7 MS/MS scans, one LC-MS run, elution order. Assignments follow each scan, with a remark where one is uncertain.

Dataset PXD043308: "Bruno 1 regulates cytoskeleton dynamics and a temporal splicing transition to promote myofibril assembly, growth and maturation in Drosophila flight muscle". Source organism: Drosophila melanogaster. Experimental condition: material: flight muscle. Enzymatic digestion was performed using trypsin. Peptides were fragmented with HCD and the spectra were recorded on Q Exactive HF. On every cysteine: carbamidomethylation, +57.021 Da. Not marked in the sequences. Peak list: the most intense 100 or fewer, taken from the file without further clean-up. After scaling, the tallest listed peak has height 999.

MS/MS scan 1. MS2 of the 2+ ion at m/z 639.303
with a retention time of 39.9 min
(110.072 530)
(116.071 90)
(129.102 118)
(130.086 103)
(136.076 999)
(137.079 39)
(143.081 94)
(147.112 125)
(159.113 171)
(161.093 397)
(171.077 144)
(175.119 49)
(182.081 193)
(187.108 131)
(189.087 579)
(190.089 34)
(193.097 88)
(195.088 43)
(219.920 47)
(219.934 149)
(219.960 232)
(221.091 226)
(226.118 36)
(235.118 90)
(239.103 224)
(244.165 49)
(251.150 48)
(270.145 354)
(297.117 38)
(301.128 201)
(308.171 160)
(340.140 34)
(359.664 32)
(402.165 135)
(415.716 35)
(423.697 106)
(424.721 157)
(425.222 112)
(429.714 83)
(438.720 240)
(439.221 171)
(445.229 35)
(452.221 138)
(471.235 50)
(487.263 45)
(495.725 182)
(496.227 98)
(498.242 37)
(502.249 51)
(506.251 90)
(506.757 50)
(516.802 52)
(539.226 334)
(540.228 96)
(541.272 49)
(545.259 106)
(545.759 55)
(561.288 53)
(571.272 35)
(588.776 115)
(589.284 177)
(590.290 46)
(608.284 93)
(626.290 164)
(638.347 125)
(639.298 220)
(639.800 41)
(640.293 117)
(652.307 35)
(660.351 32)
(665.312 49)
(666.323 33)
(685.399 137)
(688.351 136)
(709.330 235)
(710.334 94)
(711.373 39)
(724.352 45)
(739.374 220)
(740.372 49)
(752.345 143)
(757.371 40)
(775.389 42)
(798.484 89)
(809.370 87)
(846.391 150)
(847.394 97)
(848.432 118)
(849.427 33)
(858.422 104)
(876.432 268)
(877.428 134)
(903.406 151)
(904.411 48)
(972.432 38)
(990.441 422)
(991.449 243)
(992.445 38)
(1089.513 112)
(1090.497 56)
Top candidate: TSVSGHGIHYGY
Conf.: 99%
Close rivals: n/a
Matched intensity: 72%
Backbone bonds with an ion: 11 of 11
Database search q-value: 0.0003
Peptide ends: one end was not made by the enzyme
Fragment annotation:
110.072  immonium H
136.076  immonium Y
137.079  immonium Y 13C
159.113  int SV-CO
161.093  a(2)
171.077  b(2)-H2O
182.081  y(1)
187.108  int SV
189.087  b(2)
190.089  b(2) 13C
195.088  int GH
221.091  y(2)-H2O
239.103  y(2)
251.150  int IH
270.145  b(3)-H2O
301.128  int HY
308.171  int HGI
402.165  y(3)
423.697  y(7) 2+
429.714  b(9)-H2O 2+
438.720  b(9) 2+
439.221  b(9) 2+ 13C
445.229  int HGIH
471.235  int GIHY
495.725  y(9) 2+
496.227  y(9) 2+ 13C
539.226  y(4)
540.228  y(4) 13C
545.259  y(10) 2+
545.759  y(10) 2+ 13C
588.776  y(11) 2+
608.284  b(7)-H2O
626.290  b(7)
639.298  parent 2+
639.800  parent 2+ 13C
652.307  y(5)
709.330  y(6)
710.334  y(6) 13C
739.374  b(8)
740.372  b(8) 13C
846.391  y(7)
847.394  y(7) 13C
848.432  a(9)
849.427  a(9) 13C
858.422  b(9)-H2O
876.432  b(9)
877.428  b(9) 13C
903.406  y(8)
904.411  y(8) 13C
972.432  y(9)-H2O
990.441  y(9)
991.449  y(9) 13C
992.445  y(9) 13C2
1089.513  y(10)

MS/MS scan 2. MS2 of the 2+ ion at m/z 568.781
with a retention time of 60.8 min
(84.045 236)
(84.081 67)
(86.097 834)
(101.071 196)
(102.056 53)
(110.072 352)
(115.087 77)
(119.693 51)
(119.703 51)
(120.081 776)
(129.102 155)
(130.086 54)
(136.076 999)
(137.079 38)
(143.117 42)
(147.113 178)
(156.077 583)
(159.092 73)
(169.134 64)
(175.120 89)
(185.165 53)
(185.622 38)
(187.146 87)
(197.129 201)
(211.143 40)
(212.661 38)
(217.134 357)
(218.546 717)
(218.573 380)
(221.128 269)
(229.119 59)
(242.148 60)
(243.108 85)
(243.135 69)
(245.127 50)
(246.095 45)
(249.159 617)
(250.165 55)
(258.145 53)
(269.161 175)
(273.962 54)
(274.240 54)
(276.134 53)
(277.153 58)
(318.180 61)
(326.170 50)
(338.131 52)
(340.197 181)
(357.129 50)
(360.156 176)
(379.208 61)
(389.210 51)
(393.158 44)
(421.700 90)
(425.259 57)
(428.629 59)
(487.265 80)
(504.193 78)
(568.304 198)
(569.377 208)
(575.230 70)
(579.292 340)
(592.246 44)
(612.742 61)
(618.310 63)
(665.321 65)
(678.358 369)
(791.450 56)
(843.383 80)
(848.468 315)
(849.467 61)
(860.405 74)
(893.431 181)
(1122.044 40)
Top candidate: YLQNMFALH
Conf.: 85%
Close rivals: n/a
Matched intensity: 47%
Backbone bonds with an ion: 6 of 8
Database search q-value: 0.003
Organism: Drosophila melanogaster
Peptide ends: one end was not made by the enzyme
Fragment annotation:
84.045  immonium Q-NH3
86.097  immonium L/I
101.071  immonium Q
110.072  immonium H
120.081  immonium F
136.076  immonium Y
137.079  immonium Y 13C
156.077  y(1)
242.148  int LQ
243.108  int QN
249.159  a(2)
250.165  a(2) 13C
269.161  y(2)
277.153  b(2)
340.197  y(3)
393.158  int NMF
487.265  y(4)
618.310  y(5)
843.383  y(7)-NH3
860.405  y(7)

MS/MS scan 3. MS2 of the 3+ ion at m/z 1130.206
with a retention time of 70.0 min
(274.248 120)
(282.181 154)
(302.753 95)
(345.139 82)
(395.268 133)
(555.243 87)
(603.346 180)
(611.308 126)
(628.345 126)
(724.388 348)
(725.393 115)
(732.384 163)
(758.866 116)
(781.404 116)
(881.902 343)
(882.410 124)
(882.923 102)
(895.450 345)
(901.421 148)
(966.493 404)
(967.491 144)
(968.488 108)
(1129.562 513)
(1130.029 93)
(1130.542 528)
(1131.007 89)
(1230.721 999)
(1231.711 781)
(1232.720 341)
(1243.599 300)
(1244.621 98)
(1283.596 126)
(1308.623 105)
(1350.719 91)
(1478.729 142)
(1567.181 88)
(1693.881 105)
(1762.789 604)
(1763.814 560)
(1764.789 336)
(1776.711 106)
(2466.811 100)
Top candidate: AEEPIAIISQESNIEPDGSYNYAYETANGIK with an M+2 precursor
Conf.: 85%
Close rivals: n/a
Matched intensity: 39%
Backbone bonds with an ion: 8 of 30
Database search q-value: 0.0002
Organism: Drosophila melanogaster
Fragment annotation:
282.181  int PIA
345.139  int SQE
395.268  int PIAI
603.346  y(6)
611.308  b(6)
724.388  b(7)
725.393  b(7) 13C
732.384  y(7)
881.902  y(16) 2+
882.410  y(16) 2+ 13C
895.450  y(8)
966.493  y(9)
967.491  y(9) 13C
968.488  y(9) 13C2
1243.599  y(11)
1478.729  b(14)-NH3
1762.789  y(16)

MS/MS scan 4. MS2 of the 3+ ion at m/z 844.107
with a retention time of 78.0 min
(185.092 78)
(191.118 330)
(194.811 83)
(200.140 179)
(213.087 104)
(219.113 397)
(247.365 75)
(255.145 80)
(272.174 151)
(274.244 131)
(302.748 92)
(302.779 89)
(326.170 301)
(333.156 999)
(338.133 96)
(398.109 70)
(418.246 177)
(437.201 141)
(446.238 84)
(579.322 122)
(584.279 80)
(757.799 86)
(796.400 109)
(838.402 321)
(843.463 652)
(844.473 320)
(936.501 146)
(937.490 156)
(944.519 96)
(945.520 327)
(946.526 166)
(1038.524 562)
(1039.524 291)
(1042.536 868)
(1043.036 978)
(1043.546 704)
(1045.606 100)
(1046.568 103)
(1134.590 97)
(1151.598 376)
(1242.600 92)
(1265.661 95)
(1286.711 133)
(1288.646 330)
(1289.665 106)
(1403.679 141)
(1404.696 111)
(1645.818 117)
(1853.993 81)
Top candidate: FANIPDIIELDHLTVSGDVTFGR with an M+1 precursor
Conf.: 99%
Close rivals: n/a
Matched intensity: 67%
Backbone bonds with an ion: 12 of 22
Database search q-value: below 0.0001
Fragment annotation:
185.092  int PD-CO
191.118  a(2)
213.087  int PD
219.113  b(2)
326.170  int IPD
333.156  b(3)
418.246  a(4)
446.238  b(4)
579.322  y(5)
838.402  y(8)
936.501  y(17) 2+
937.490  y(9)
1038.524  y(10)
1039.524  y(10) 13C
1042.536  y(19) 2+
1043.036  y(19) 2+ 13C
1043.546  y(19) 2+ 13C2
1134.590  y(11)-NH3
1151.598  y(11)
1288.646  y(12)
1403.679  y(13)
1645.818  y(15)
1853.993  y(17)-H2O

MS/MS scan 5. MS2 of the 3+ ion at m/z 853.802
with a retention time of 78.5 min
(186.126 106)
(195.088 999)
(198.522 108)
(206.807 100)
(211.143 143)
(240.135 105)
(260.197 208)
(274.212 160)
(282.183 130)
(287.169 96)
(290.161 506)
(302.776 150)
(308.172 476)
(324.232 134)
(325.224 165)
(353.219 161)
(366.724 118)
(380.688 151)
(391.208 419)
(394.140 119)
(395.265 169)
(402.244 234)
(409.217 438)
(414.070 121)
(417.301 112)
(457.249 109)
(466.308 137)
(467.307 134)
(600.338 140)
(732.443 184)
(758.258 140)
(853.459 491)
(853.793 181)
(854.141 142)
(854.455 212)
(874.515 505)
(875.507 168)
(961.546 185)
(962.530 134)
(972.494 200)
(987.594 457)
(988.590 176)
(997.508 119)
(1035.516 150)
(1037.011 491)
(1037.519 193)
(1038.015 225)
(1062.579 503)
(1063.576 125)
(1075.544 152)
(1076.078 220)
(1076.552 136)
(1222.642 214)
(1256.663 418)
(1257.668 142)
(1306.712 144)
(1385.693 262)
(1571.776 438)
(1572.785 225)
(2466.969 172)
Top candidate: HGITPILAAIWEGHTSCVELLLK with an M+1 precursor
Conf.: 98%
Close rivals: n/a
Matched intensity: 63%
Backbone bonds with an ion: 15 of 22
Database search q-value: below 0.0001
Organism: Drosophila melanogaster
Fragment annotation:
195.088  b(2)
211.143  int PI
260.197  y(2)
290.161  b(3)-H2O
308.172  b(3)
366.724  b(7) 2+
391.208  b(4)-H2O
395.265  int PILA
402.244  b(8) 2+
409.217  b(4)
600.338  y(10) 2+
732.443  b(7)
874.515  b(9)
961.546  y(8)
972.494  b(18) 2+
987.594  b(10)
988.590  b(10) 13C
1037.011  b(19) 2+
1037.519  b(19) 2+ 13C
1038.015  b(19) 2+ 13C2
1062.579  y(9)
1063.576  y(9) 13C
1256.663  y(11)
1257.668  y(11) 13C
1385.693  y(12)
1571.776  y(13)
1572.785  y(13) 13C

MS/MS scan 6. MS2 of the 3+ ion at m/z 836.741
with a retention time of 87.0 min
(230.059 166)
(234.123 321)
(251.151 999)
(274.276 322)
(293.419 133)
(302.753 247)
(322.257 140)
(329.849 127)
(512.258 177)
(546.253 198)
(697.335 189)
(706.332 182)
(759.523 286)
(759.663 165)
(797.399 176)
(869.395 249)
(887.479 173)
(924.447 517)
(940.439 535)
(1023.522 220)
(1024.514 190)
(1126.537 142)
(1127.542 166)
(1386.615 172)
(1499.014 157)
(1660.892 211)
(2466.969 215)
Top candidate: LHPDSFVQVVMQWAYYQMHK with an M+1 precursor
Conf.: 90%
Close rivals: n/a
Matched intensity: 48%
Backbone bonds with an ion: 7 of 19
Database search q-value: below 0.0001
Organism: Drosophila melanogaster
Fragment annotation:
251.151  b(2)
512.258  b(9) 2+
546.253  int PDSFV
697.335  b(6)
706.332  y(5)
869.395  y(6)
924.447  b(8)
940.439  y(7)
1023.522  b(9)

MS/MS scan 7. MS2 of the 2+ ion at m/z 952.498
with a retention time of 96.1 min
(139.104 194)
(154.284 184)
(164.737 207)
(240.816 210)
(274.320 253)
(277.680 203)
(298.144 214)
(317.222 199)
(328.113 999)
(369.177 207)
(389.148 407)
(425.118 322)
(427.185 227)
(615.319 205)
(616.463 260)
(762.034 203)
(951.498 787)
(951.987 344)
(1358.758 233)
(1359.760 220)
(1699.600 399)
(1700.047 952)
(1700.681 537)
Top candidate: DPDVLDM[Oxidation]VIETLTQIGK with an M+1 precursor
Conf.: 35%
Close rivals: n/a
Fragment annotation:
317.222  y(3)
328.113  b(3)
427.185  b(4)
951.987  parent 2+